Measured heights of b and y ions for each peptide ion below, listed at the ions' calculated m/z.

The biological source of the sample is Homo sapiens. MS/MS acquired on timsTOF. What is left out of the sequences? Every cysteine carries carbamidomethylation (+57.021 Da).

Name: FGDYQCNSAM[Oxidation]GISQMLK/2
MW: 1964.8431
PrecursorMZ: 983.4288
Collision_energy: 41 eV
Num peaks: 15
391.237 84 y_3
483.187 98 b_4
519.296 53 y_4
606.328 66 y_5
611.246 43 b_5
771.277 42 b_6
776.433 23 y_7
885.320 58 b_7
923.469 100 y_8
972.352 42 b_8
994.506 67 y_9
1043.389 51 b_9
1081.538 74 y_10
1190.424 34 b_10
1195.581 33 y_11

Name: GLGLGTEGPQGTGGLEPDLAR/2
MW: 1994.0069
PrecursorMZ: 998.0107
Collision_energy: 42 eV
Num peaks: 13
359.240 100 y_3
474.267 96 y_4
571.320 33 y_5
685.352 85 b_8
700.362 34 y_6
870.468 62 y_8
910.463 48 b_10
927.489 76 y_9
967.484 55 b_11
1068.532 65 b_12
1367.691 46 y_14
1496.734 26 y_15
1654.803 54 y_17

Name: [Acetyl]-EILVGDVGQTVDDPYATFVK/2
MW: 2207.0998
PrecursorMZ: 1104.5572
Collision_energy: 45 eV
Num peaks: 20
285.145 66 b_2
393.250 45 y_3
398.229 98 b_3
494.297 73 y_4
497.297 64 b_4
554.318 44 b_5
565.334 39 y_5
669.345 55 b_6
728.398 46 y_6
768.414 100 b_7
825.435 82 b_8
825.451 61 y_7
953.494 49 b_9
1054.542 78 b_10
1055.504 46 y_9
1153.610 45 b_11
1154.573 18 y_10
1255.620 39 y_11
1268.637 39 b_12
1440.701 25 y_13

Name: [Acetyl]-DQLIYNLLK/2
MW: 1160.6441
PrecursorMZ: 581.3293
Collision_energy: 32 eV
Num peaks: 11
260.197 44 y_2
286.103 67 b_2
373.281 22 y_3
399.187 25 b_3
487.324 30 y_4
512.271 28 b_4
650.387 48 y_5
763.471 100 y_6
876.555 47 y_7
902.462 10 b_7
1004.614 22 y_8